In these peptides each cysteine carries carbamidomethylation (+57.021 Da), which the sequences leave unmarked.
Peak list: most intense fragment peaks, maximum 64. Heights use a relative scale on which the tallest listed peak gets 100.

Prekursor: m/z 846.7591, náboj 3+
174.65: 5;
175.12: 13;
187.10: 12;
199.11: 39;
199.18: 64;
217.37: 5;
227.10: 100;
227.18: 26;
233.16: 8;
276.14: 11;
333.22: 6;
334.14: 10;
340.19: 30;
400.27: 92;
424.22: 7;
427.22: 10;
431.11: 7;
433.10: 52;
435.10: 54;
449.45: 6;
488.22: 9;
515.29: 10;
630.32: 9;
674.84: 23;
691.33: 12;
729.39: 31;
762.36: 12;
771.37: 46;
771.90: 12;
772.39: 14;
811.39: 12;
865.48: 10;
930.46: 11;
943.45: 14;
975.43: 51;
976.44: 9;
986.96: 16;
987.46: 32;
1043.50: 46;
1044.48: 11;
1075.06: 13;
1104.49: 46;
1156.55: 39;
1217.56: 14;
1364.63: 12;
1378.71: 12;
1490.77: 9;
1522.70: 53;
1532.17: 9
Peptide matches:
1. IIPEISTYVGTFLEGCQDDPKR (99%)
Molecular formula: C112H176N28O37S
Calculated mass: 2537.2472 Da
Precursor mass error: +3.3 ppm
Share of listed intensity explained: 68%
Bond coverage: 14 of 21
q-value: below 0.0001
Protein: Myb-binding protein 1A (Mybbp1a, Q7TPV4)
Location: 346-367
Peak assignments: 175.12 [y1+] | 400.27 [y3+] | 515.29 [y4+] | 630.32 [y5+] | 975.43 [y8+] | 488.22 [y8++] | 1104.49 [y9+] | 1217.56 [y10+] | 1364.63 [y11+] | 1522.70 [y13+] | 811.39 [y14++] | 943.45 [y16++] | 986.96 [y17++] | 1043.50 [y18++] | 1156.55 [y20++] | 771.37 [y20+++] | 227.18 [b2+] | 199.18 [a2+] | 199.11 [int. PE-CO] | 227.10 [int. PE] | 340.19 [int. IPE] | 691.33 [int. PEISTY] | 987.46 [y17++ 13C]

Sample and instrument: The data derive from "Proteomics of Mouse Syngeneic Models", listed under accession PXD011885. Derived from Mus musculus. Digestion was done with trypsin. Spectra from Q Exactive, fragmentation method HCD.